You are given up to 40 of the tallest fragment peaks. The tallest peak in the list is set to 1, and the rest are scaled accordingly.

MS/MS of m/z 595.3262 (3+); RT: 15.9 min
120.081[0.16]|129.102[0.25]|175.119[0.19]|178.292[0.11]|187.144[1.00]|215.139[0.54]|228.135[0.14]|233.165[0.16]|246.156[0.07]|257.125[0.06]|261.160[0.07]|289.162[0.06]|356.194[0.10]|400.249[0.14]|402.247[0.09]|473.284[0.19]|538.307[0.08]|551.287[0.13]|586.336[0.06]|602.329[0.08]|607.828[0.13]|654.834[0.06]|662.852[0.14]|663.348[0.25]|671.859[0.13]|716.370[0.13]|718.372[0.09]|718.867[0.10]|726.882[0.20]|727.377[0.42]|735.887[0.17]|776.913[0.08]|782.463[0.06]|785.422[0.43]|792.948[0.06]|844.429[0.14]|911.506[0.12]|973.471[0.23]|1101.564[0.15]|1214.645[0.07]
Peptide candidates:
1) TLVQQLKEQNEALNR: almost certain
Mods: none | Monoisotopic mass: 1782.9588 Da | Matched intensity: 77% | Bond coverage: 13 of 14 | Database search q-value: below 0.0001 | From protein: FYVE and coiled-coil domain-containing protein 1 (Fyco1, Q8VDC1) | Residues: 784-798 | Organism: Mus musculus | Residues whose order the peaks leave open: T1-L2
Fragment assignments:
175.119 → y1
187.144 → a2
215.139 → b2
228.135 → int(VQ)
257.125 → int(QQ)
289.162 → y2
356.194 → int(VQQ)
402.247 → y3
473.284 → y4
551.287 → y9^2
602.329 → y5
607.828 → y10^2
662.852 → y11-18^2
663.348 → y11-17^2
671.859 → y11^2
716.370 → y6
726.882 → y12-18^2
727.377 → y12-17^2
735.887 → y12^2
776.913 → y13-17^2
785.422 → y13^2
844.429 → y7
973.471 → y8
1101.564 → y9
1214.645 → y10

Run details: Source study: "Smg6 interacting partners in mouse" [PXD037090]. Sample source (organism): Mus musculus. Recorded for this sample: material: chromatoid body from testis; genotype: control (Smg6 floxed, Ngn3-Cre negative); extract: DDX4 immunoprecipitation (chromatoid body isolation). Digested with trypsin. Fragmentation was carried out by HCD, with LTQ Orbitrap Elite as the instrument.